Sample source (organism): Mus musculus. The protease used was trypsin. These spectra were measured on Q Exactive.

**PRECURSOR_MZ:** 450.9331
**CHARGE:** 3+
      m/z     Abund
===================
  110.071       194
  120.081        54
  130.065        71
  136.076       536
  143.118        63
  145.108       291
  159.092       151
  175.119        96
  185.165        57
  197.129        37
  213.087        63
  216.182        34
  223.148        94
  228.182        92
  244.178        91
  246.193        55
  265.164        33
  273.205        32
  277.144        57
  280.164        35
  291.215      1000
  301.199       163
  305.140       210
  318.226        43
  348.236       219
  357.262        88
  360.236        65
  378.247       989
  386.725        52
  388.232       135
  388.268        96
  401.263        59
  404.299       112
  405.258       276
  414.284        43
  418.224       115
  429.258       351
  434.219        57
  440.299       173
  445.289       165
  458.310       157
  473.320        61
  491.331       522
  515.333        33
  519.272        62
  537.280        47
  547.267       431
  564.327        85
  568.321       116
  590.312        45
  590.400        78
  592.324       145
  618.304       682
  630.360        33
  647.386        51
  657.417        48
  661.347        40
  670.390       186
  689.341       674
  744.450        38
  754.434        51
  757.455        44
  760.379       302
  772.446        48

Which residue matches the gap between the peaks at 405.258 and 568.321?
The two peaks differ by 163.063; this matches tyrosine (Y), residue mass 163.063.

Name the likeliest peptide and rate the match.
#1 (+144.10)-VLTPDLYNK(+144.10)	firm

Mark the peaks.
immonium Y = 136.076, cleaved tag = 145.108, a1 = 216.182, b1 = 244.178, y1-H2O = 273.205, y1 = 291.215, b2 = 357.262, y2-NH3 = 388.232, y2 = 405.258, b3-H2O = 440.299, b3 = 458.310, y3 = 568.321, b5 = 670.390

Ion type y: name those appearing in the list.
y1, y2 and y3.

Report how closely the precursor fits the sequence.
The calculated m/z equals 450.9339; accordingly, the error equals -1.7 ppm.

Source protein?
Creatine kinase M-type (Ckm, P07310), residues 33 to 41.

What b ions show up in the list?
b1, b2, b3 and b5.